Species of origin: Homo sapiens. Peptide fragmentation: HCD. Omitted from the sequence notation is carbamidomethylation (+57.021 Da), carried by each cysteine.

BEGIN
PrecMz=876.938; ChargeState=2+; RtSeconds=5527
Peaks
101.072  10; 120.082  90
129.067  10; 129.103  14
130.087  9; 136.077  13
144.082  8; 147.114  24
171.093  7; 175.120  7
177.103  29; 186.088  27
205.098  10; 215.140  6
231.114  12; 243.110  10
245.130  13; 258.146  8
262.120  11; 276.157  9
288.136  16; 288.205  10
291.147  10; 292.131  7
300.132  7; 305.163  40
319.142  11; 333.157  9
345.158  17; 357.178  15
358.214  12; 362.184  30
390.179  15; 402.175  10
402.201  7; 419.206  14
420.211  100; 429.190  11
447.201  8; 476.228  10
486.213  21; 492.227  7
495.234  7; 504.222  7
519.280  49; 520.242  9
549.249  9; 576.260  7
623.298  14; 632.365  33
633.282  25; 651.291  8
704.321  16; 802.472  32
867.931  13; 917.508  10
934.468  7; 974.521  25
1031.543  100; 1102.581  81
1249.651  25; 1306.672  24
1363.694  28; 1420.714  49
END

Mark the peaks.
147.114 is y1 +K; 276.157 is y2 +E; 420.211 is y4 +GS; 519.280 is y5 +V; 632.365 is y6 +L; 802.472 is y8 +GL; 917.508 is y9 +D; 974.521 is y10 +G; 1031.543 is y11 +G; 1102.581 is y12 +A; 1249.651 is y13 +F; 1306.672 is y14 +G; 1363.694 is y15 +G; 1420.714 is y16 +G; 129.067 is b2 +GA; 186.088 is b3 +G; 333.157 is b4 +F; 390.179 is b5 +G; 447.201 is b6 +G; 504.222 is b7 +G; 651.291 is b8 +F; 129.103 is y1-H2O; 130.087 is y1-NH3; 258.146 is y2-H2O; 402.201 is y4-H2O; 429.190 is b6-H2O; 486.213 is b7-H2O; 633.282 is b8-H2O; 704.321 is b9-H2O; 101.072 is a2; 305.163 is a4; 362.184 is a5; 419.206 is a6; 476.228 is a7; 623.298 is a8; 867.931 is parent-H2O(2+); 177.103 is int. GF-CO; 205.098 is int. GF; 262.120 is int. GFG; 319.142 is int. GFGG; 120.082 is imm F

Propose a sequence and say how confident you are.
GAGFGGGFAGGDGLLVGSEK (secure)

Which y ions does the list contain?
y1, y2, y4, y5, y6, y8, y9, y10, y11, y12, y13, y14, y15 and y16.

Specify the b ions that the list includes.
b2, b3, b4, b5, b6, b7 and b8.

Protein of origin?
Keratin, type I cytoskeletal 16 (KRT16, P08779), residues 99 to 118.

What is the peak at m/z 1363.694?
At m/z 1363.694: y15, corresponding to the last 15 residues (GGFAGGDGLLVGSEK), charge 1+.